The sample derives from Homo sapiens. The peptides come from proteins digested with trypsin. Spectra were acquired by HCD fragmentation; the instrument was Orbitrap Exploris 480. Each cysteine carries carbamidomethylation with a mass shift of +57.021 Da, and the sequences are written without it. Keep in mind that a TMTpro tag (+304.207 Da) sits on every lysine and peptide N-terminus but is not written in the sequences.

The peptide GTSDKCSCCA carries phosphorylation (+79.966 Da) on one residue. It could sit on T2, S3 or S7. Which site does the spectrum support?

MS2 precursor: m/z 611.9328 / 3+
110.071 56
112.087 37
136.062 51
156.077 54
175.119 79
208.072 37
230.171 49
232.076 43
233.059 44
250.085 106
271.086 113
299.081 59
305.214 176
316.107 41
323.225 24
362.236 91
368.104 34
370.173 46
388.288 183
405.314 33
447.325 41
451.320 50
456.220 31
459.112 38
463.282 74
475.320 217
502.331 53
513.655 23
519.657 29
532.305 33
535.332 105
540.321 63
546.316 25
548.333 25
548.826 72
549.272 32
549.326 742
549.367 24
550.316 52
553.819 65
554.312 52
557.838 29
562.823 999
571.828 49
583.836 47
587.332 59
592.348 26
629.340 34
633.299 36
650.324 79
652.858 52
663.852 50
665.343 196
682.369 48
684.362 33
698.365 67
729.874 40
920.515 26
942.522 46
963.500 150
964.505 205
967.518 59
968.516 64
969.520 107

With the modification on S7 there is a fit to b5 2+ at 549.326, b3 at 550.316 and b4 at 665.343; with it on S3 there is not. Ion evidence (b2 at 463.282, b5 2+ at 549.326 and b4 at 665.343) fits S7, not T2. Localized to S7: GTSDKCS[Phospho]CCA.

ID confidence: confident
Peak assignments:
mz,ion
549.326,b5 2+
665.343,b4
305.214,whole tag
250.085,y2
362.236,b1
463.282,b2
540.321,b5-H2O 2+
550.316,b3
663.852,b7-H3PO4 2+
232.076,y2-H2O
629.340,b6 2+
532.305,b3-H2O